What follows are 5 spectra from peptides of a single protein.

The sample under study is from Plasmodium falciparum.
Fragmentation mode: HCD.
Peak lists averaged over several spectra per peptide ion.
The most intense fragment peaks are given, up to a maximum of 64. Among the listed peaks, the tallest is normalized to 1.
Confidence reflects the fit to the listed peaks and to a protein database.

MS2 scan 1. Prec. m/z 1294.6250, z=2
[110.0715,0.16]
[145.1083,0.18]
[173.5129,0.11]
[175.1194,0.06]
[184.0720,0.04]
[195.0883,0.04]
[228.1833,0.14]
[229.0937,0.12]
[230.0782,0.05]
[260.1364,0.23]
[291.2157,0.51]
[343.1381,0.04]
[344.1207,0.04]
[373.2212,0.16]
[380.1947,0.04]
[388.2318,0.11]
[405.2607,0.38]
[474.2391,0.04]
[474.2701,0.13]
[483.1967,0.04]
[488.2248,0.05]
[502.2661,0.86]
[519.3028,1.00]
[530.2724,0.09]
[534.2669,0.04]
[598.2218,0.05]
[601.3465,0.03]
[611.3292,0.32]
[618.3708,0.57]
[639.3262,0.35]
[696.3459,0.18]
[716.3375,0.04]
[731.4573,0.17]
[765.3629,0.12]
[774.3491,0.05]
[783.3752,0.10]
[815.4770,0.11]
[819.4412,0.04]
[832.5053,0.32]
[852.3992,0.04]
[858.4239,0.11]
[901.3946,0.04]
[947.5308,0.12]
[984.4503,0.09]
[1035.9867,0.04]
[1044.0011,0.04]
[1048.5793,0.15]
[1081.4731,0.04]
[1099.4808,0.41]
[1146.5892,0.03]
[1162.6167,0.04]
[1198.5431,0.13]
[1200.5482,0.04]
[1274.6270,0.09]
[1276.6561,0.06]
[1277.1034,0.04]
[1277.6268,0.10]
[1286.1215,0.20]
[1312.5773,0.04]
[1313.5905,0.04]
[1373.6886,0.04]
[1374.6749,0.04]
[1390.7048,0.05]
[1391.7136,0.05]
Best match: [iTRAQ4plex]-DLEHGSSNDVNNNTDTLVNNK[iTRAQ4plex], probability 99%
Peak annotations:
291.2157	y1
405.2607	y2
519.3028	y3
618.3708	y4
731.4573	y5
832.5053	y6
947.5308	y7
1048.5793	y8
1162.6167	y9
1276.6561	y10
1390.7048	y11
1044.0011	y18++
260.1364	b1
373.2212	b2
502.2661	b3
639.3262	b4
696.3459	b5
783.3752	b6
984.4503	b8
1099.4808	b9
1198.5431	b10
1312.5773	b11
388.2318	y2-NH3
601.3465	y4-NH3
815.4770	y6-NH3
1373.6886	y11-NH3
765.3629	b6-H2O
852.3992	b7-H2O
1081.4731	b9-H2O
474.2701	a3
611.3292	a4
1286.1215	precursor-NH3++
195.0883	internal HG
229.0937	internal NN
230.0782	internal ND
343.1381	internal NNN
380.1947	internal LEH
110.0715	immonium H
145.1083	whole tag
1313.5905	b11 iso1
1374.6749	y11-NH3 iso1
1391.7136	y11 iso1

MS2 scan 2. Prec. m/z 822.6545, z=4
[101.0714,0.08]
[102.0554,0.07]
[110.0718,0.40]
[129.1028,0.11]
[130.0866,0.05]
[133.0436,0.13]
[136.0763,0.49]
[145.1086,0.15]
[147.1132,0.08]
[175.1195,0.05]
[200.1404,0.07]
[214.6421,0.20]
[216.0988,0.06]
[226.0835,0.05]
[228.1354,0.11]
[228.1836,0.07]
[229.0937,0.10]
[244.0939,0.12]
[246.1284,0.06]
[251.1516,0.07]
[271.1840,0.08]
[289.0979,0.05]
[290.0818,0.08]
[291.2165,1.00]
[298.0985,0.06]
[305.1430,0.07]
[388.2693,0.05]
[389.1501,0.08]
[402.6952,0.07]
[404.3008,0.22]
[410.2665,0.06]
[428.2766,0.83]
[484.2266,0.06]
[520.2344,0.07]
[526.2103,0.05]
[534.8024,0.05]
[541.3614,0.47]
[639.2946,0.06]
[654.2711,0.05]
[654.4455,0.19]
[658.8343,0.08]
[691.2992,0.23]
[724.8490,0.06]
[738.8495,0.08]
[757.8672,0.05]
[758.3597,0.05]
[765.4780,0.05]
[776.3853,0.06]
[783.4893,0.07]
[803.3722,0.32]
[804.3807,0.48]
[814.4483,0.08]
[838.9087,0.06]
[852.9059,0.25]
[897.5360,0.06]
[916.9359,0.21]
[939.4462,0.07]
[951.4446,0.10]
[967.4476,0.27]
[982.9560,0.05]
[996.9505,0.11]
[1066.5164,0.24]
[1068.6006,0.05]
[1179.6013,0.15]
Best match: [iTRAQ4plex]-C[Carbamidomethyl]SQGNLYVLHC[Carbamidomethyl]EVQC[Carbamidomethyl]LNGNNEIIHK[iTRAQ4plex], probability 99%
Peak annotations:
291.2165	y1
428.2766	y2
214.6421	y2++
541.3614	y3
271.1840	y3++
654.4455	y4
783.4893	y5
897.5360	y6
1068.6006	y8
534.8024	y8++
305.1430	b1
520.2344	b3
691.2992	b5
804.3807	b6
967.4476	b7
1066.5164	b8
1179.6013	b9
658.8343	b10++
738.8495	b11++
803.3722	b12++
852.9059	b13++
916.9359	b14++
996.9505	b15++
410.2665	y2-H2O
765.4780	y5-H2O
776.3853	a6
939.4462	a7
200.1404	internal NL-CO
216.0988	internal SQ
226.0835	internal NE-H2O
228.1354	internal NL
229.0937	internal NN
244.0939	internal NE
251.1516	internal LH
289.0979	internal QC[Carbamidomethyl]
290.0818	internal C[Carbamidomethyl]E
298.0985	internal HC[Carbamidomethyl]
389.1501	internal C[Carbamidomethyl]EV
526.2103	internal HC[Carbamidomethyl]EV
101.0714	immonium Q
102.0554	immonium E
110.0718	immonium H
133.0436	immonium C(cam)
136.0763	immonium Y
145.1086	whole tag

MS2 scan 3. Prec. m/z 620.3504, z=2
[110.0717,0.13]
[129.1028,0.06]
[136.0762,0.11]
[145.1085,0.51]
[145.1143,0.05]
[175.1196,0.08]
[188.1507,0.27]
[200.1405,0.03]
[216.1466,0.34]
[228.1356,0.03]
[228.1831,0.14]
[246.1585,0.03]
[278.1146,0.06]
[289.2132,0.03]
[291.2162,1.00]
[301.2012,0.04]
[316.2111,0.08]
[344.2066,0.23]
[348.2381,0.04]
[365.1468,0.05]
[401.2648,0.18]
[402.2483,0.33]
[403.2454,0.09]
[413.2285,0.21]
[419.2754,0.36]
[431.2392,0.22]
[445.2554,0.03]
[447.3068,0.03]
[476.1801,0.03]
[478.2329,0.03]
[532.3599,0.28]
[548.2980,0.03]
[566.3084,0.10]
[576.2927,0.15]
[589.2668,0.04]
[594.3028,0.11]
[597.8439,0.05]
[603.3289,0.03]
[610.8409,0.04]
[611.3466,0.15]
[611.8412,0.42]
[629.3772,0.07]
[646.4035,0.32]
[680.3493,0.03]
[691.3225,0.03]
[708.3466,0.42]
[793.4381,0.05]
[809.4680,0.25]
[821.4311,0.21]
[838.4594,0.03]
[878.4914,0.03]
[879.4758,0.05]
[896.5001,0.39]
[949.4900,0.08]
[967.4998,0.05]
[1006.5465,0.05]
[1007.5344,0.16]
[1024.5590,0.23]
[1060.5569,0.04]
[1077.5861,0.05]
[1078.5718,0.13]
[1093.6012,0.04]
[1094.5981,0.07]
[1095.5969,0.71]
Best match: [iTRAQ4plex]-AQSYNLQK[iTRAQ4plex], probability 99%
Peak annotations:
291.2162	y1
419.2754	y2
532.3599	y3
646.4035	y4
809.4680	y5
896.5001	y6
1024.5590	y7
216.1466	b1
344.2066	b2
431.2392	b3
594.3028	b4
708.3466	b5
821.4311	b6
949.4900	b7
401.2648	y2-H2O
402.2483	y2-NH3
629.3772	y4-NH3
878.4914	y6-H2O
879.4758	y6-NH3
1006.5465	y7-H2O
1007.5344	y7-NH3
413.2285	b3-H2O
576.2927	b4-H2O
691.3225	b5-NH3
188.1507	a1
316.2111	a2
403.2454	a3
566.3084	a4
680.3493	a5
793.4381	a6
611.3466	precursor-H2O++
611.8412	precursor-NH3++
200.1405	internal NL-CO
228.1356	internal NL
278.1146	internal YN
365.1468	internal SYN
478.2329	internal SYNL
136.0762	immonium Y
145.1085	whole tag

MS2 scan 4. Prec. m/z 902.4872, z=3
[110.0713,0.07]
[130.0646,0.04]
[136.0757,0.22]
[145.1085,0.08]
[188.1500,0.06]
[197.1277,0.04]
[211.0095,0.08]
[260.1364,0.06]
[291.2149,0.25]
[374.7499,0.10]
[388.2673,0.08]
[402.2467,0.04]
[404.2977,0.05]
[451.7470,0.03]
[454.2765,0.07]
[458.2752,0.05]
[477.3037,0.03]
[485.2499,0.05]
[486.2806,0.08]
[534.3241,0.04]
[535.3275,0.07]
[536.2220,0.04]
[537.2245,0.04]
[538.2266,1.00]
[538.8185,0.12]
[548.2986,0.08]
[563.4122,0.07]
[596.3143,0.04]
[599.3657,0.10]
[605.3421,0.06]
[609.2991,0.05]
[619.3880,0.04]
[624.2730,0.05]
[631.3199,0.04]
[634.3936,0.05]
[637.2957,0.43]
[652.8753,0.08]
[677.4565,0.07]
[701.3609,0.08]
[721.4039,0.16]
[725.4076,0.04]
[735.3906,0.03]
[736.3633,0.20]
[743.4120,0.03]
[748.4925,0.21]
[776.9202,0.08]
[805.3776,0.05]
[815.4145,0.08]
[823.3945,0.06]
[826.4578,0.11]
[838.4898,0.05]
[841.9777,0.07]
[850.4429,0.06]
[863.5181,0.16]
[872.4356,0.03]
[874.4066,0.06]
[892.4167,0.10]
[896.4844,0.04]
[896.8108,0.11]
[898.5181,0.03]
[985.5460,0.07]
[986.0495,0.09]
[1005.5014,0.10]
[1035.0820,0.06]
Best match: [iTRAQ4plex]-DYDVVSSIIQHLDNVDANK[iTRAQ4plex]K[iTRAQ4plex], probability 99%
Peak annotations:
291.2149	y1
563.4122	y2
677.4565	y3
748.4925	y4
374.7499	y4++
863.5181	y5
538.8185	y7++
652.8753	y9++
721.4039	y10++
841.9777	y12++
898.5181	y13++
985.5460	y15++
1035.0820	y16++
260.1364	b1
538.2266	b3
637.2957	b4
736.3633	b5
823.3945	b6
701.3609	b11++
815.4145	b13++
872.4356	b14++
776.9202	y11-NH3++
805.3776	b6-H2O
892.4167	b7-H2O
1005.5014	b8-H2O
609.2991	a4
896.4844	precursor-H2O+++
896.8108	precursor-NH3+++
110.0713	immonium H
136.0757	immonium Y
145.1085	whole tag
986.0495	y15++ iso1

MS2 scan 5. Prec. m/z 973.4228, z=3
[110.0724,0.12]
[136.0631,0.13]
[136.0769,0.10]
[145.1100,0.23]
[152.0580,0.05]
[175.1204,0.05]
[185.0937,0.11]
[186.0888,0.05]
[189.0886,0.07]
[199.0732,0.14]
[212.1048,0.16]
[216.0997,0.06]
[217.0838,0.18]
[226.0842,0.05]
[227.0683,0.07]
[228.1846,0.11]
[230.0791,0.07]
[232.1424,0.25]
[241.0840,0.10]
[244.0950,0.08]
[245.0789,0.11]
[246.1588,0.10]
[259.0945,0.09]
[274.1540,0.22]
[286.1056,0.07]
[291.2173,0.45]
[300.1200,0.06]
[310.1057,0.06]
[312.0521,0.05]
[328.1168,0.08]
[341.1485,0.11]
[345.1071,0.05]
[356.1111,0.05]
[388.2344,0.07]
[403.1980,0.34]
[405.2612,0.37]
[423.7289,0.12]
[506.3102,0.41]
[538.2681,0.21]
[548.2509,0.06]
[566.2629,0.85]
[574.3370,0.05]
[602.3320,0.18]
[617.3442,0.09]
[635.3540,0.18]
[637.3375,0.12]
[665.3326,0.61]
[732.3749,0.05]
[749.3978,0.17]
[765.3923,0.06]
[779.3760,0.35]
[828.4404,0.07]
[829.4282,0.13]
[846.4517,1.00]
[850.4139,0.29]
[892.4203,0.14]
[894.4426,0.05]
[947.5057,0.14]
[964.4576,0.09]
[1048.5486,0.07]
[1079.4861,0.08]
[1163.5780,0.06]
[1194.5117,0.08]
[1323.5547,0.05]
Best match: [iTRAQ4plex]-EEYVNANDDESSEEDTTPNETNK[iTRAQ4plex], probability 99%
Peak annotations:
291.2173	y1
405.2612	y2
506.3102	y3
635.3540	y4
749.3978	y5
846.4517	y6
423.7289	y6++
947.5057	y7
1048.5486	y8
1163.5780	y9
274.1540	b1
403.1980	b2
566.2629	b3
665.3326	b4
779.3760	b5
850.4139	b6
964.4576	b7
1079.4861	b8
1194.5117	b9
1323.5547	b10
388.2344	y2-NH3
617.3442	y4-H2O
732.3749	y5-NH3
828.4404	y6-H2O
829.4282	y6-NH3
548.2509	b3-H2O
246.1588	a1
538.2681	a3
637.3375	a4
186.0888	internal NA
189.0886	internal ES-CO
199.0732	internal ES-H2O
212.1048	internal PN
216.0997	internal TN
217.0838	internal ES
226.0842	internal NE-H2O
227.0683	internal DE-H2O
230.0791	internal ND
241.0840	internal EE-H2O
244.0950	internal NE
245.0789	internal DE
259.0945	internal EE
341.1485	internal PNE
345.1071	internal NDD
136.0769	immonium Y
145.1100	whole tag

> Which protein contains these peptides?
Surface protein P113 (P113, Q8ILP3).

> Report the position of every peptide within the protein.
CSQGNLYVLHCEVQCLNGNNEIIHK (39-63), DLEHGSSNDVNNNTDTLVNNK (306-326), DYDVVSSIIQHLDNVDANKK (587-606), AQSYNLQK (651-658), EEYVNANDDESSEEDTTPNETNK (920-942).

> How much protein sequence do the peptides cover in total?
97/969 residues (10%).